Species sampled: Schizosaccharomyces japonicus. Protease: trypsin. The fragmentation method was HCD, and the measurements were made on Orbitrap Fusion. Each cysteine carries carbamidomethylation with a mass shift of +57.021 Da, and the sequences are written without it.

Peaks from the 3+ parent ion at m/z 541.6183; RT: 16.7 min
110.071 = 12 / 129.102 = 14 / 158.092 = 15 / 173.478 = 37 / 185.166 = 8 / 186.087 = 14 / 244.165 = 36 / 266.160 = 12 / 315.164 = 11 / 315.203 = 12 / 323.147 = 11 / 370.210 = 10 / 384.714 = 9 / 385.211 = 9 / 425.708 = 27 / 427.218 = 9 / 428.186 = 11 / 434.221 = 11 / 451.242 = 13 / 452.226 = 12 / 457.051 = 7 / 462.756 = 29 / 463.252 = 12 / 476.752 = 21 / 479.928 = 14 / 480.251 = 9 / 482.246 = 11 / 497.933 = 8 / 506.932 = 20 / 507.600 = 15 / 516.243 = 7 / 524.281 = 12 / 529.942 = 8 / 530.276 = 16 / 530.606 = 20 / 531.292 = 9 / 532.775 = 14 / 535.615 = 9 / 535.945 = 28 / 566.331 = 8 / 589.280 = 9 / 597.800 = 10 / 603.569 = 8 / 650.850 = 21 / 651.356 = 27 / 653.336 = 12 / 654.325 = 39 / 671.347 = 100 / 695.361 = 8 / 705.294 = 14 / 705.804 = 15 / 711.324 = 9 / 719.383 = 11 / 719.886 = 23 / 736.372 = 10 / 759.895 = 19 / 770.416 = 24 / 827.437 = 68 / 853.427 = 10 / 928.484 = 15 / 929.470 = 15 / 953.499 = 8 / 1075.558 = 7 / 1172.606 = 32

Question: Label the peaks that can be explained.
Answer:
y2+ 244.165
y3+ 315.203
y6+ 671.347
y7+ 770.416
y8+ 827.437
y9+ 928.484
y10+ 1075.558
y11+ 1172.606
y12++ 650.850
y13++ 719.383
y13+++ 479.928
b2+ 186.087
b3+ 323.147
b4+ 451.242
b6+ 695.361
b8+ 853.427
b8++ 427.218
b9++ 476.752
b11++ 597.800
y1-H2O+ 129.102
y6-NH3+ 654.325
b4-NH3+ 434.221
b5-H2O+ 530.276
a2+ 158.092
parent-H2O+++ 535.615
parent-NH3+++ 535.945
HK internal 266.160
QNNA internal 428.186
Imm-H 110.071
y12++ M+1 651.356

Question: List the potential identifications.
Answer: NAHKPFTGVQNNAPK [99%]